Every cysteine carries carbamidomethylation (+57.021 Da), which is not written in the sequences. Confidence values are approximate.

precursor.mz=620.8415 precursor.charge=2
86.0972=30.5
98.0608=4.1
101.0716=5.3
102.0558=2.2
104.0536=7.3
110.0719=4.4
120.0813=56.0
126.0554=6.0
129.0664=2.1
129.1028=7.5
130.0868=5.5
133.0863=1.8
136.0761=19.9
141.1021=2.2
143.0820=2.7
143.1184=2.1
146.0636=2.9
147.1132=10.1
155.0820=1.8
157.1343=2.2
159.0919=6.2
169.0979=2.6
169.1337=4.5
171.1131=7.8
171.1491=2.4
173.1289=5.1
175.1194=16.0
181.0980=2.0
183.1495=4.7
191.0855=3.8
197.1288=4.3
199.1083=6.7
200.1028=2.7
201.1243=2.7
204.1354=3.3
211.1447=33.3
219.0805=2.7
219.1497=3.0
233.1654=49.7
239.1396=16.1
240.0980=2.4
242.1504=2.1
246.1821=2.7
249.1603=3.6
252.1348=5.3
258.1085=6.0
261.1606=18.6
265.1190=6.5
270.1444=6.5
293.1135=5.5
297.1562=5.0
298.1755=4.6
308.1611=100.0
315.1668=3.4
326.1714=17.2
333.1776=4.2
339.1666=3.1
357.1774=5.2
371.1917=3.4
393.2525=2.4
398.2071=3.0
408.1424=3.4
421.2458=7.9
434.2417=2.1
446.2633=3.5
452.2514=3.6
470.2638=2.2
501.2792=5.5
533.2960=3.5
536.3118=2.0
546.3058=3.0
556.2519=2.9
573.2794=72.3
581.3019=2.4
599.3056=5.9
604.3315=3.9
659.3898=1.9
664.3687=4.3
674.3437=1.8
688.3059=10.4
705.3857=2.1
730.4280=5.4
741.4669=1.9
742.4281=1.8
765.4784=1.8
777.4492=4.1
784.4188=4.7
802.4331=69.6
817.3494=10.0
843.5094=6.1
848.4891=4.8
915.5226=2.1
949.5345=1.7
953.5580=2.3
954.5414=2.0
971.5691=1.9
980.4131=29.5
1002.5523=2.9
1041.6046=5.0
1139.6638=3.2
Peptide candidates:
1) (+27.99)-PISIPTASLEGK 0.85
PTMs: formylation on the N-terminus
Mass error: -2.1 ppm
Matched intensity: 43%
Bond coverage: 11 of 11
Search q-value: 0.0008
Neutral mass: 1239.668 Da
Annotation:
- b3-H2O, 308.16
- y8, 802.43
- a2, 211.14
- imm L/I, 86.10
- b3, 326.17
- b2, 239.14
- y1, 147.11
- b4-H2O, 421.25
- y1-H2O, 129.10
- internal-PTA, 270.14
- b1, 126.06
- internal-PTASLE, 599.31
- y1-NH3, 130.09
- internal-PTA-H2O, 252.13
- internal-PTAS, 357.18
- y8-H2O, 784.42
- a3, 298.18
- y3, 333.18
- a1, 98.06
- y6, 604.33
- y5, 533.30
- y4, 446.26
- y3-H2O, 315.17
- y2, 204.14
- y10, 1002.55
- internal-PTASL, 470.26
- imm E, 102.06
- y9, 915.52
- y7, 705.39
- b5, 536.31

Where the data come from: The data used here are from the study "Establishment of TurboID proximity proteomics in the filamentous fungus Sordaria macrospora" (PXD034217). The material is from Sordaria macrospora. Experimental condition: material: mycelium; medium: Sordaria Westergaard's medium with 50 nM biotin and 40 mg/L arginine; time: 4 days growth; treatment: biotin boost 10 µM, 30 min; extract: biotin affinity purification (Strep-Tactin). enzyme=trypsin. The instrument used was Q Exactive HF. The software merged each recognised isotope cluster into one peak at charge 1.